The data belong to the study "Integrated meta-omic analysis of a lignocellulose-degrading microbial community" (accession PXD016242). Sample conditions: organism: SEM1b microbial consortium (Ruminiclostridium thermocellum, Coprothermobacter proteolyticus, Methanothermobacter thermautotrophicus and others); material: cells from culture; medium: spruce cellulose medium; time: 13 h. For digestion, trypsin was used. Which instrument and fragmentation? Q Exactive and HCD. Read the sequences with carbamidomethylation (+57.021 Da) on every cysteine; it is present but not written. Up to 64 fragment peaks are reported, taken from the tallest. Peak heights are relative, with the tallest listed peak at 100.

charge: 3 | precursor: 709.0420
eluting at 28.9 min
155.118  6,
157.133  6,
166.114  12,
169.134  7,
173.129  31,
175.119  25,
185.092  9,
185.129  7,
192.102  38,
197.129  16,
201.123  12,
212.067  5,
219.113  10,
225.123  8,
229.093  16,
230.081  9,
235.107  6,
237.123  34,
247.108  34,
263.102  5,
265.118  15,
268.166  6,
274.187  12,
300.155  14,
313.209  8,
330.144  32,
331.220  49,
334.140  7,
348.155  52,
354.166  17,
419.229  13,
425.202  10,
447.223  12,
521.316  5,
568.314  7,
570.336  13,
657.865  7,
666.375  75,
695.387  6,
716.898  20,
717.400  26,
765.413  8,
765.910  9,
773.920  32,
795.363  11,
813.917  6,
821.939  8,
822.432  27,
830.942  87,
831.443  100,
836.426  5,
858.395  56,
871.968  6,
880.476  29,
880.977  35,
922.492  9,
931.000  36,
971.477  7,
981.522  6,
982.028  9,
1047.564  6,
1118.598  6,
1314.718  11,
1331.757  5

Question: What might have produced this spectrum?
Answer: YTTVNNTPVASFTLAVDRR
Assignment confidence: 99%

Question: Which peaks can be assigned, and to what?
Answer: 157.133 is internal LA-CO, 166.114 is y2 2+, 169.134 is internal PV-CO, 173.129 is internal TV-CO, 175.119 is y1, 185.129 is internal LA, 197.129 is internal PV, 201.123 is internal TV, 229.093 is internal NN, 235.107 is internal SF, 237.123 is a2, 247.108 is b2-H2O, 265.118 is b2, 268.166 is internal PVA, 313.209 is y2-H2O, 331.220 is y2, 348.155 is b3-H2O, 447.223 is b4-H2O, 568.314 is y10 2+, 657.865 is y12-NH3 2+, 666.375 is y12 2+, 716.898 is y13 2+, 717.400 is y13 2+ isotope, 765.413 is y14-NH3 2+, 765.910 is y14-NH3 2+ isotope, 773.920 is y14 2+, 821.939 is y15-H2O 2+, 822.432 is y15-NH3 2+, 830.942 is y15 2+, 831.443 is y15 2+ isotope, 871.968 is y16-NH3 2+, 880.476 is y16 2+, 880.977 is y16 2+ isotope, 922.492 is y17-NH3 2+, 931.000 is y17 2+, 981.522 is y18 2+, 982.028 is y18 2+ isotope, 1047.564 is y9-NH3, 1118.598 is y10-NH3, 1314.718 is y12-NH3